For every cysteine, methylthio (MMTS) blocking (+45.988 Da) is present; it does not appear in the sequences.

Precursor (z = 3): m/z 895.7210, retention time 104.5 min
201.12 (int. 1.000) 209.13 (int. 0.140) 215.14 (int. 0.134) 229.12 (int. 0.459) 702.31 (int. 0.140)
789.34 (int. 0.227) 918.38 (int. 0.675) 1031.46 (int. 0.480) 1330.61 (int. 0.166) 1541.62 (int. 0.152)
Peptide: DLEEDQDGHTSQADILESSMSYSK
ID confidence: 90%
PTMs: none | Precursor mass error: +0.6 ppm | Precursor neutral mass: 2684.141 Da | Order taken from the database: D1-L2, E3-Q12, A13-I15, S19-K24
Interpreted peaks: a_2 at 201.12, b_2 at 229.12, y_6 at 702.31, y_7 at 789.34, y_8 at 918.38, y_9 at 1031.46, y_12 at 1330.61

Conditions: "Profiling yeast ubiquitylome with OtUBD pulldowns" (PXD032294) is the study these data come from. The sample is from Saccharomyces cerevisiae. Recorded for this sample: material: whole cell lysate, affinity pulldown eluate; medium: YPD; time: mid-exponential phase. The peptides result from digestion with trypsin. The measurements were made on Q Exactive.